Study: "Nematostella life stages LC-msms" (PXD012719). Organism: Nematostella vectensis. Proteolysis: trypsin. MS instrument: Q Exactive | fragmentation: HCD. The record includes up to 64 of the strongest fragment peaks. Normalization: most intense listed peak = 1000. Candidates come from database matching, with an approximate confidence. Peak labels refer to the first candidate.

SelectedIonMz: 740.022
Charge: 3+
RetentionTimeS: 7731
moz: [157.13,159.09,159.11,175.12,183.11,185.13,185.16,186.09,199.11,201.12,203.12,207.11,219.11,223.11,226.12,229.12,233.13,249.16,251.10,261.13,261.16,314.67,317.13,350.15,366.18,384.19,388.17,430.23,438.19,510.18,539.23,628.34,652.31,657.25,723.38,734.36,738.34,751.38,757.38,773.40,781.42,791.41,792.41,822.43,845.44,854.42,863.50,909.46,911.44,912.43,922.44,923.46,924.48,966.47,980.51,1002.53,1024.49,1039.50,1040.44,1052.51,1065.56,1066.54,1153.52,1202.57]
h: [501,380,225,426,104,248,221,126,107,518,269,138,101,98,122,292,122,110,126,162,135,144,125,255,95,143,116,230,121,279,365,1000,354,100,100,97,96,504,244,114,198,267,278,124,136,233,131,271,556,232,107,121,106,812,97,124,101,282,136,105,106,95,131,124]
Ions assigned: y3 at 438.19, y4 at 539.23, y5 at 652.31, y6 at 751.38, y7 at 822.43, y8 at 909.46, y9 at 966.47, y10 at 1065.56, y15^2 at 781.42, b2 at 350.15, b3 at 510.18, b4 at 657.25, b8 at 1040.44, b9 at 1153.52, y2-NH3 at 261.13, y6-NH3 at 734.36, int(PGTQ) at 384.19, imm. W at 159.09
Candidate: YWC[+57.0215]FPGTQLVGSAVITC[+57.0215]MK (prob. 99%)
PTMs: carbamidomethylation on C3 and carbamidomethylation on C17
Theoretical neutral mass: 2217.0421 Da
Intensity explained: 33%
Organism: Nematostella vectensis